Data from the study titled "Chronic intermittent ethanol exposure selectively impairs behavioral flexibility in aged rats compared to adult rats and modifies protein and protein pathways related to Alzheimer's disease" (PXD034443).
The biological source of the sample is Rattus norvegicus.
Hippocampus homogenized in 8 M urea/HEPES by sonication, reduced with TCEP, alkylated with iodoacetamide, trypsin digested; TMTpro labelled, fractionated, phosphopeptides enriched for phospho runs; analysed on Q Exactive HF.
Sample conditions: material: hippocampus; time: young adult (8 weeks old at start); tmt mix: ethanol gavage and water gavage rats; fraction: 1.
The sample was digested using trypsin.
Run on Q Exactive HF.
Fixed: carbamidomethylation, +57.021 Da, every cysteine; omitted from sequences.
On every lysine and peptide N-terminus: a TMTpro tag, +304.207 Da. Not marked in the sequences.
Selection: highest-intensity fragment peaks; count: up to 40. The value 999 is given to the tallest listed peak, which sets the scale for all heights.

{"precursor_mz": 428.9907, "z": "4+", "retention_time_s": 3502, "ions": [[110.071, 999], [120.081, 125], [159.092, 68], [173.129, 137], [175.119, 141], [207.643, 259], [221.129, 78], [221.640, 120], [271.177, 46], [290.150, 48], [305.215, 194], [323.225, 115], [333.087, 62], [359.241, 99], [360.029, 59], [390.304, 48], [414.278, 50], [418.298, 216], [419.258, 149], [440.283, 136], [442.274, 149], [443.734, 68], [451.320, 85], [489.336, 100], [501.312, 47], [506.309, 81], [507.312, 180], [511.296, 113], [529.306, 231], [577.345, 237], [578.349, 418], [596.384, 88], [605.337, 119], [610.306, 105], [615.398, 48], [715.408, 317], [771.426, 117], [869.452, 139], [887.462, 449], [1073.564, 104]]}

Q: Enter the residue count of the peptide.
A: It contains 12 residues.

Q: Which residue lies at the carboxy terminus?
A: That is arginine (R).

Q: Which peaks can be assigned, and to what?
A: y1+ at 175.119, y3+ at 359.241, y4+ at 506.309, y5+ at 577.345, b1+ at 442.274, b1++ at 221.640, b2+ at 529.306, b4+ at 771.426, b5++ at 443.734, y2-NH3+ at 271.177, b2-H2O+ at 511.296, a1+ at 414.278, a2+ at 501.312, internal AFA at 290.150, imm(H) at 110.071, imm(F) at 120.081, intact tag at 305.215

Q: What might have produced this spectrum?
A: {"HSIEDIHAFAIR": "high, 99%"}

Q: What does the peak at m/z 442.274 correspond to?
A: The signal at m/z 442.274 corresponds to b1+, namely the first residue (H), charge 1+.

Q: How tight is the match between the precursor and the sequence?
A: The calculated value is m/z 428.9905, and the resulting error is +0.4 ppm.

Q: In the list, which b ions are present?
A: b1, b2, b4 and b5.